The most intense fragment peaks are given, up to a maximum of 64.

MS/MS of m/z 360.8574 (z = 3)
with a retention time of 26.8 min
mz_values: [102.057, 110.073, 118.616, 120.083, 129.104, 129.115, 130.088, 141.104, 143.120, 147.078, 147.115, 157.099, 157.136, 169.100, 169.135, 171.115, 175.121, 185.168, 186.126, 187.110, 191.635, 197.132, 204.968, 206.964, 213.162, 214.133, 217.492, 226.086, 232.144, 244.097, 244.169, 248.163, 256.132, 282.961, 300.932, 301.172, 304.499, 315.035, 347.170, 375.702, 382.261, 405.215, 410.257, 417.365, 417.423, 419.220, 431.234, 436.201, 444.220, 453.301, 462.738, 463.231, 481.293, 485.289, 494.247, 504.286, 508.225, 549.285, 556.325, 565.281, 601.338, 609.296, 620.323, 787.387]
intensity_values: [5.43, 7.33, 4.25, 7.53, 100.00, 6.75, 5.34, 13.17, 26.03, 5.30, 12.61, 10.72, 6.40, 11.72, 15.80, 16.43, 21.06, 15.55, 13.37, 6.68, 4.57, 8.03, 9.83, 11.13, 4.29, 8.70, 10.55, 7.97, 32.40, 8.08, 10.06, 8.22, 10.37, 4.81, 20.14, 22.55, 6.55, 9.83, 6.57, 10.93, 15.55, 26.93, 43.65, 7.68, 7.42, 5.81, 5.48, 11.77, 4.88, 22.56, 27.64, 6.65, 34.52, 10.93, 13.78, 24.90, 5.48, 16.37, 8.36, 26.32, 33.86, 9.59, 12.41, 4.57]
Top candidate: GVSSK(cam)AFDGR, 90%
Chemical formula: C45H73N15O16; Backbone bonds with an ion: 8 of 9; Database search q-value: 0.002; From protein: Large ribosomal subunit protein uL5 (rplE, A0AB35G0G1); Residues: 117-126; Taxon: Leuconostoc gelidum
Fragment assignments: imm F 120.083, a2 129.104, imm R 129.115, b2 157.099, y1 175.121, y2-H2O 214.133, y2 232.144, y3 347.170, y6++ 375.702, y7++ 419.220, int SSK(cam)A 431.234, y8++ 462.738, y4 494.247, y5 565.281

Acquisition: Cells lysed in 8 M urea by bead beating, reduced (DTT), alkylated (chloroacetamide), trypsin digested, desalted; nanoLC C18 50 min gradient on Q Exactive HF-X, DDA, HCD, positive mode, label-free quantification. Sample conditions: material: bacterial cells; medium: meat simulation medium; time: exponential growth phase. Enzyme: trypsin. Which instrument and fragmentation? Q Exactive HF-X and HCD.